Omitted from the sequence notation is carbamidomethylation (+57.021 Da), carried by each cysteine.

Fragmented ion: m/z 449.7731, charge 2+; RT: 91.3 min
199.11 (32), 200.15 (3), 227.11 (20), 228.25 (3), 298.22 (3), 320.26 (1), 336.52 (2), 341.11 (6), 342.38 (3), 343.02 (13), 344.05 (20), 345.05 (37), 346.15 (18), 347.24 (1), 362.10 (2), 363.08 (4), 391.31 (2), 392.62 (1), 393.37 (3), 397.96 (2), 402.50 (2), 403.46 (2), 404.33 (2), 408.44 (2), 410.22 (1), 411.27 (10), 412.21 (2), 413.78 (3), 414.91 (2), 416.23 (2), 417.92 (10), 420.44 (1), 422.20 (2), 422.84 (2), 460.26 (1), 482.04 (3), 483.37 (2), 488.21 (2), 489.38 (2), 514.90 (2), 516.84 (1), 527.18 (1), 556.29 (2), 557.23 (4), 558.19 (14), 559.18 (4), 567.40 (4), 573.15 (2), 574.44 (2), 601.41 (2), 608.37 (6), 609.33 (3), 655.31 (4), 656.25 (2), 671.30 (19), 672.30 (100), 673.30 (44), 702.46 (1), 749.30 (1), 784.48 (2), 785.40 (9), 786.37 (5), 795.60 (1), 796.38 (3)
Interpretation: LLNFLM[Oxidation]K[Label:2H(4)]
Confidence: secure, 99%
Not ruled out: n/a
Elemental formula: C42H67[2H]4N9O10S
Calculated mass: 897.5296 Da
Bonds covered: 5 of 6
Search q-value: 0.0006
Organism: Homo sapiens
Residues the ladder does not order: M6-K7
Fragment ions:
199.11  a2
227.11  b2
298.22  y2
341.11  b3
411.27  y3
412.21  y3 isotope
488.21  b4
558.19  y4
559.18  y4 isotope
655.31  y5-NH3
656.25  y5-NH3 isotope
672.30  y5
673.30  y5 isotope
785.40  y6
786.37  y6 isotope

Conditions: Sample: Homo sapiens. Sample conditions: strain: RPE-1; material: cell lysate; extract: GFP nanotrap immunoprecipitation; silac channels: GFP (light), GFP-SNX3 (medium), GFP-SNX12 (heavy). Peptides were generated by digestion with trypsin. Spectra from LTQ Orbitrap Velos, fragmentation method CID. Low-resolution MS/MS; allow 0.5 m/z on fragment masses.